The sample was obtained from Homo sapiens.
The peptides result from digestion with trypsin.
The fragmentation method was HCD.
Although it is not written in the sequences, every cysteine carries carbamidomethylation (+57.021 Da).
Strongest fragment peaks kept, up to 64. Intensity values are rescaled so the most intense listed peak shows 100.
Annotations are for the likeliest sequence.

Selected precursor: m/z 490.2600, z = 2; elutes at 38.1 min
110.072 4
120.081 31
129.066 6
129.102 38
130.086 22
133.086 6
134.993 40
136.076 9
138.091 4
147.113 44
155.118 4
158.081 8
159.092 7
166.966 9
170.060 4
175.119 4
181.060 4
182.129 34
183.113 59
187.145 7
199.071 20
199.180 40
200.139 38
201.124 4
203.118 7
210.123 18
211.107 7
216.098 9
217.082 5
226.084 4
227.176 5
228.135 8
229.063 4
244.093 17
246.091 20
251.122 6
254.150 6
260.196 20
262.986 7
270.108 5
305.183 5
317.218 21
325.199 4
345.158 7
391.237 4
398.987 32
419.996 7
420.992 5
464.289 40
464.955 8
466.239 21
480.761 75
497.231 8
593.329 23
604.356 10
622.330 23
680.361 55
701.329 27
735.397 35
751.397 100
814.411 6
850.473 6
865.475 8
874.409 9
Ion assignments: y1 +K = 147.113 | y2 +L = 260.196 | y3 +G = 317.218 | y4 +F = 464.289 | y5 +E = 593.329 | y6 +S = 680.361 | y7 +A = 751.397 | y8 +V = 850.473 | b2 +QV = 228.135 | y1-H2O = 129.102 | y1-NH3 = 130.086 | b2-H2O = 210.123 | b2-NH3 = 211.107 | b5-H2O = 497.231 | b7-H2O = 701.329 | b8-H2O = 814.411 | a2 = 200.139 | p-H2O 2+ = 480.761 | internal-SE-H2O = 199.071 | internal-SE = 217.082 | imm F = 120.081
Rank 1: QVASEFGLK via the M+1 peak
Confidence in the match: 90%
Monoisotopic mass: 977.5182 Da | Explained intensity: 54% | Protein: Cystathionine gamma-lyase (CTH, P32929) | Location: 123-131 | Species: Homo sapiens